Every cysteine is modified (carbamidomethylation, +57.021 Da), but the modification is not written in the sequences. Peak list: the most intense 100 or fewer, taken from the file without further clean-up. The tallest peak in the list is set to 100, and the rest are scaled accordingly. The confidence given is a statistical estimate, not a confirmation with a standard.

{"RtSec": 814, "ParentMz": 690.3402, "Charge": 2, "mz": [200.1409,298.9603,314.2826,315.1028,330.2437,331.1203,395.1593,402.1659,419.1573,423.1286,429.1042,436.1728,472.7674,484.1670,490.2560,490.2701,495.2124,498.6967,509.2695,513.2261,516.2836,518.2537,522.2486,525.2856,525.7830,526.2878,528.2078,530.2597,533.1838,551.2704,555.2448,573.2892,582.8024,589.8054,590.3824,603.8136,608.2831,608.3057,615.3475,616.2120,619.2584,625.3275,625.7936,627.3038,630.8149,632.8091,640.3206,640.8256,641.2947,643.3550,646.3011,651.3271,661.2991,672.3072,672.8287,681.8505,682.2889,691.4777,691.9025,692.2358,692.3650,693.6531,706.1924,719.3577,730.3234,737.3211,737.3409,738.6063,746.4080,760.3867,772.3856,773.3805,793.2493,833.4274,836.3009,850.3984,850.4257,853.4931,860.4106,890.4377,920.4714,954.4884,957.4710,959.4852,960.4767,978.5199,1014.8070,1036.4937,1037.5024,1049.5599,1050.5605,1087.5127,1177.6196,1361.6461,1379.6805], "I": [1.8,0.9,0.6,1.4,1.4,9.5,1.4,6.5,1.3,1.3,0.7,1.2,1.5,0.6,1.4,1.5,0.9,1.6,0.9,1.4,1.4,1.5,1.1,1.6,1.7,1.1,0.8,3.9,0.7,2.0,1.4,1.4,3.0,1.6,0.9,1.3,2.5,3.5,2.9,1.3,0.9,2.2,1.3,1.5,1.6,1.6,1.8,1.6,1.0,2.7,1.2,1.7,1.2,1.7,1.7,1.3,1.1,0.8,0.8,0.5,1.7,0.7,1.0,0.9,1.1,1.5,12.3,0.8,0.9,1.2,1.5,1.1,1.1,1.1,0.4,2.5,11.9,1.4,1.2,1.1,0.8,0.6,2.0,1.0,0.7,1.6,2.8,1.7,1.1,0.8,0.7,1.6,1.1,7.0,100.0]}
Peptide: TNDAKLESTSTGR
Confidence: 0.99
Precursor mass error: -2.2 ppm
Share of listed intensity explained: 64%
Backbone bonds with an ion: 7 of 12
From protein: OstA-like protein (CCNA_03715, A0A0H3CDU2)
Neutral mass: 1378.666 Da
Residues the ladder does not order: T1-N2, S8-T9, S10-R13
Fragment assignments:
608.31	y6
737.34	y7
850.43	y8
978.52	y9
1049.56	y10
525.29	y10^2+
582.80	y11^2+
331.12	b3
402.17	b4
530.26	b5
643.36	b6
772.39	b7
960.48	b9
516.28	y10-18^2+
630.81	y12-18^2+
513.23	b5-17
625.33	b6-18
615.35	a6
1379.68	precursor
525.78	y10^2+ 13C
526.29	y10^2+ 13C2
1050.56	y10 13C

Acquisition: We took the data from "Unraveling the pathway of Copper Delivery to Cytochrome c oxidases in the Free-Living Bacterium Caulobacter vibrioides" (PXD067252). This one is from Caulobacter vibrioides NA1000. Sample details: strain: NA1000; material: whole cells. The proteins underwent trypsin digestion. Instrument = timsTOF Pro.